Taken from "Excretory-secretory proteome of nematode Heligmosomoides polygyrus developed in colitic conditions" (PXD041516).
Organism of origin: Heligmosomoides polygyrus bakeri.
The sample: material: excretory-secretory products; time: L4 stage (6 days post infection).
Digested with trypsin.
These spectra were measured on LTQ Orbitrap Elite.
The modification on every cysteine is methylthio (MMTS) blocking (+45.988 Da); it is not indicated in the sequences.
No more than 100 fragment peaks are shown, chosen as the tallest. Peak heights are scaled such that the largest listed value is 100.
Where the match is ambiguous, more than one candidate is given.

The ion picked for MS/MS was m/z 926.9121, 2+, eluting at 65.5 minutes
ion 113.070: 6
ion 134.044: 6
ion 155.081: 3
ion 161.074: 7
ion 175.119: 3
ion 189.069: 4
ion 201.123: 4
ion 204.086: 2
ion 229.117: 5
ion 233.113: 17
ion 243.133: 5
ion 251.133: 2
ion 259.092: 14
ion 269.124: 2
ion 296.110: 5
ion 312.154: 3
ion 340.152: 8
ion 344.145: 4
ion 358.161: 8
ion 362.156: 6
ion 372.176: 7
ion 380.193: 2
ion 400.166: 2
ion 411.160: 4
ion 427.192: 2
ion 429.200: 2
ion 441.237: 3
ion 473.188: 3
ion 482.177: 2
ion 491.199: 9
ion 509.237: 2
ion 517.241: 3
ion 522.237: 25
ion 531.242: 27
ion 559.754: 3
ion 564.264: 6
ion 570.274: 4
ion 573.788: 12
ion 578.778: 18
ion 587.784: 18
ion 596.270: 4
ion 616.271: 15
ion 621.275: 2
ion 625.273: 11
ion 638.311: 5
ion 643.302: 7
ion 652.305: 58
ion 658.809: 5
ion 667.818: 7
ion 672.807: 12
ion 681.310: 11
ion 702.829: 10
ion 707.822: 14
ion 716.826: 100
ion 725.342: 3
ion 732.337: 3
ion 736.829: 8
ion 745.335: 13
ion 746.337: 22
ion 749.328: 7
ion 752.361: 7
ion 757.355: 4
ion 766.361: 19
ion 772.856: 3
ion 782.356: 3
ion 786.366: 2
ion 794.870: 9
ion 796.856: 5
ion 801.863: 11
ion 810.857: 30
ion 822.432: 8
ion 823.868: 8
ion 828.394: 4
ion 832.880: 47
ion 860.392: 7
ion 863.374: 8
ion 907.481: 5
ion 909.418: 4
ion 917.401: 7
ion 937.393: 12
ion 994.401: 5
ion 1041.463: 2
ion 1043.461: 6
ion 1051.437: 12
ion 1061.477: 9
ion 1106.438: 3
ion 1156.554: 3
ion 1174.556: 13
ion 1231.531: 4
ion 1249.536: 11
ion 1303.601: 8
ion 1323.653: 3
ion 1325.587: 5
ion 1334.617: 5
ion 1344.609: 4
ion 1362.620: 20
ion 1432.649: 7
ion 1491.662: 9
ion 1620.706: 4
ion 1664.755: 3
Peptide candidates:
* GMPGGGASHGGAGGPTIEEVD, 0.99
Mods: none | Formula: C75H117N23O30S | Theoretical neutral mass: 1851.8057 Da | Explained intensity: 36% | Cleavages seen: 10 of 20 | Species: Heligmosomoides polygyrus | Measured neutral mass: 1851.810 Da | Termini: one end was not made by the enzyme | Stretches of unproven order: G1-M2, P3-G5, G6-A7, S8-A12, P15-T16
Assigned peaks: y1+ at 134.04 | a2+ at 161.07 | b2+ at 189.07 | y2+ at 233.11 | internal PGGG at 269.12 | internal EEV-H2O at 340.15 | y3-H2O+ at 344.15 | internal EEV at 358.16 | y3+ at 362.16 | internal IEE at 372.18 | b5+ at 400.17 | internal PGGGAS at 427.19 | internal PTIE at 441.24 | y4-H2O+ at 473.19 | y4+ at 491.20 | internal PTIEE at 570.27 | b16-H2O++ at 616.27 | b16++ at 625.27 | b17-H2O++ at 672.81 | b18++ at 746.34 | b19++ at 810.86 | y19-H2O++ at 823.87 | y19++ at 832.88 | b20++ at 860.39 | b12+ at 937.39 | b14+ at 1051.44 | b16-H2O+ at 1231.53 | b16+ at 1249.54 | y14+ at 1325.59 | b17-H2O+ at 1344.61 | b17+ at 1362.62 | b18+ at 1491.66 | b19+ at 1620.71 | y19+ at 1664.76